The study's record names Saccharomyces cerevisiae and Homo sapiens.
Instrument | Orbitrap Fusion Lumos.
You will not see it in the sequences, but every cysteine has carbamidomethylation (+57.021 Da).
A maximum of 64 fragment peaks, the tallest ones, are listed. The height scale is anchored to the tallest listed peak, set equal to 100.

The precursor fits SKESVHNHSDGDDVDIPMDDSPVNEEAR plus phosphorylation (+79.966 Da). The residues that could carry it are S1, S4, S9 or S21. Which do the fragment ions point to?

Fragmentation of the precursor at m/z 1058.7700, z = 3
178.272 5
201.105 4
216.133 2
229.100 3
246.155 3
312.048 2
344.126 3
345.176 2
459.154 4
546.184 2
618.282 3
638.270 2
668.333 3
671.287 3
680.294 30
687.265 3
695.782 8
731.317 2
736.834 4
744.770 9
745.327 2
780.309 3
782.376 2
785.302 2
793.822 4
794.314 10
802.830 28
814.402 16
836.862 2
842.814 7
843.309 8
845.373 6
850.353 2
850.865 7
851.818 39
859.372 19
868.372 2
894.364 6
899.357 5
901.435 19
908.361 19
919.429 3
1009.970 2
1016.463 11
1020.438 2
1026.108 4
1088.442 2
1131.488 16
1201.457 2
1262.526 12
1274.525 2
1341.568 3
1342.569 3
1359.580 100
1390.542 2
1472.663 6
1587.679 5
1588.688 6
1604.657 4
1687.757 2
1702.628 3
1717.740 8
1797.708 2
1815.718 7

The modified site is S9, giving SKESVHNHS(ph)DGDDVDIPMDDSPVNEEAR. The ions b6 at 668.333, b7 at 782.376 and b8 at 919.429 fit S9 and not S4. ion(s): b6 at 668.333, b7 at 782.376 and b8 at 919.429 | fits: S9 | does not fit: S1. Placement on S9 fits y12++ at 680.294, b15++ at 851.818 and y12 at 1359.580; placement on S21 does not.

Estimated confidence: secure
Fragment ions:
- 246.155: y2
- 618.282: y5
- 814.402: y7
- 901.435: y8
- 1016.463: y9
- 1131.488: y10
- 1262.526: y11
- 1359.580: y12
- 680.294: y12++
- 1472.663: y13
- 736.834: y13++
- 1587.679: y14
- 216.133: b2
- 345.176: b3
- 668.333: b6
- 782.376: b7
- 919.429: b8
- 1201.457: b10
- 744.770: b13++
- 1702.628: b15
- 851.818: b15++
- 1815.718: b16
- 908.361: b16++
- 1341.568: y12-H2O
- 671.287: y12-H2O++
- 638.270: b12-H3PO4++
- 695.782: b13-H3PO4++
- 785.302: b14-H2O++
- 1604.657: b15-H3PO4
- 802.830: b15-H3PO4++
- 842.814: b15-H2O++
- 843.309: b15-NH3++
- 1717.740: b16-H3PO4
- 1797.708: b16-H2O
- 859.372: b16-H3PO4++
- 899.357: b16-H2O++
- 1088.442: b20-H3PO4++
- 1026.108: precursor-H3PO4+++
- 201.105: int. PM-CO
- 229.100: int. PM
- 344.126: int. PMD
- 459.154: int. PMDD
- 546.184: int. PMDDS
- 1342.569: y12-H2O iso1
- 1588.688: y14 iso1